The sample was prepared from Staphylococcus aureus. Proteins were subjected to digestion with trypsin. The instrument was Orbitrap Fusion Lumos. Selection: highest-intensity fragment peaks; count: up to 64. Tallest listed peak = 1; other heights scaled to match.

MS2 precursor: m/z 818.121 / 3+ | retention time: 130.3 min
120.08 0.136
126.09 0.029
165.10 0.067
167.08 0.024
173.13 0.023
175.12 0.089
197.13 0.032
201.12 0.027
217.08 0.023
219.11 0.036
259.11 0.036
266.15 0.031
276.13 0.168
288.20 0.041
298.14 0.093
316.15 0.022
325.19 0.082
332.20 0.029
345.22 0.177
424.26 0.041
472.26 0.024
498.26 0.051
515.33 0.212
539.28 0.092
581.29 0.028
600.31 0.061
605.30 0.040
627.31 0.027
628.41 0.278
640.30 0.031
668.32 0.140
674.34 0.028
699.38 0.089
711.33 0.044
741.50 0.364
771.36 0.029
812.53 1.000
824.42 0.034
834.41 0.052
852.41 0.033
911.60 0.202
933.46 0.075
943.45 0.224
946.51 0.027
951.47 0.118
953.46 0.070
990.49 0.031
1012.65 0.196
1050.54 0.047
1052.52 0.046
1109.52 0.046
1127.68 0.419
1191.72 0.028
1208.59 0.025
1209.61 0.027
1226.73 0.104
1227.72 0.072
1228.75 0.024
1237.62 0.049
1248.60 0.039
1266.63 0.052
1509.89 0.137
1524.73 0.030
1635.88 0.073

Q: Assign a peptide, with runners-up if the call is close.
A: FQPVQVDEPSVVDTVAILK[+42.0106]GLR (very likely)

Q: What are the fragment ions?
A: 120.08 (immonium F); 126.09 (immonium K(ac)-NH3); 173.13 (TV-CO internal); 175.12 (y(1)+); 197.13 (PV internal); 201.12 (TV internal); 217.08 (DT internal); 259.11 (b(2)-NH3+); 276.13 (b(2)+); 288.20 (y(2)+); 325.19 (QPV internal); 345.22 (y(3)+); 424.26 (PVQV internal); 472.26 (b(4)+); 498.26 (PSVVD internal); 515.33 (y(4)+); 539.28 (PVQVD internal); 600.31 (b(5)+); 628.41 (y(5)+); 668.32 (PVQVDE internal); 699.38 (b(6)+); 741.50 (y(6)+); 812.53 (y(7)+); 911.60 (y(8)+); 943.45 (b(8)+); 1012.65 (y(9)+); 1109.52 (b(10)-H2O+); 1127.68 (y(10)+); 1208.59 (b(11)-H2O+); 1509.89 (y(14)+); 1524.73 (b(14)-NH3+)

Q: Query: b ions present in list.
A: b2, b4, b5, b6 and b8.